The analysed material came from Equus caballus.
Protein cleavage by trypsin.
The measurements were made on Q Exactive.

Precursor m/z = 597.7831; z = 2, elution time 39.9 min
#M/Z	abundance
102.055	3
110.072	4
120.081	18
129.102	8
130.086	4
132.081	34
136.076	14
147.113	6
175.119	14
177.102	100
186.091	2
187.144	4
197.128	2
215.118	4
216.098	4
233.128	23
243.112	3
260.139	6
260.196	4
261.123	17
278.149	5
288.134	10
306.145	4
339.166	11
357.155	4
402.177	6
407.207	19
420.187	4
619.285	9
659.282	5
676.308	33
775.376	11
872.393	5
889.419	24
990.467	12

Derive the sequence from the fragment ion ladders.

From precursor m/z 597.7831 and charge 2+, the neutral mass comes to 1193.552 Da.

y series, reading in from the C-terminus, initial value water plus a proton (19.018):
y1 175.119: +156.101 = R
y3 407.207: +232.088 = a mass that would fit M + T
y5 619.285: +212.078 = a mass that would fit D + P
y6 676.308: +57.023 = G
y7 775.376: +99.068 = V
y9 990.467: +215.091 = a mass that would fit N + T, or Q + S
Difference between MH+ and the last y ion: 204.09 = F with the terminal +57.02

Stepping through the b ions from the N-terminus, beginning from a proton (1.007):
b(n) 306.145: +305.138 = an open gap
b(n) 420.187: +114.042 = N

Given the precursor mass, the b ion at 306.145 and the y ion at 990.467 break bonds that are 101.05 apart: T

From these steps alone: [+57.0215]-FTNVG{212.078}{232.088}R.

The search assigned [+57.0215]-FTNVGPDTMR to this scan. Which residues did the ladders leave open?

PD weighs 212.080, for the gap of 212.078.
TM weighs 232.088, for the gap of 232.088.
Whole peptide: calculated 1193.550 Da, measured 1193.552.

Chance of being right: 85%
Annotation:
  120.081 imm(F)
  175.119 y1
  177.102 a1
  216.098 internal TN
  278.149 a2
  288.134 b2-H2O
  306.145 b2
  402.177 b3-H2O
  407.207 y3
  420.187 b3
  619.285 y5
  659.282 y6-NH3
  676.308 y6
  775.376 y7
  990.467 y9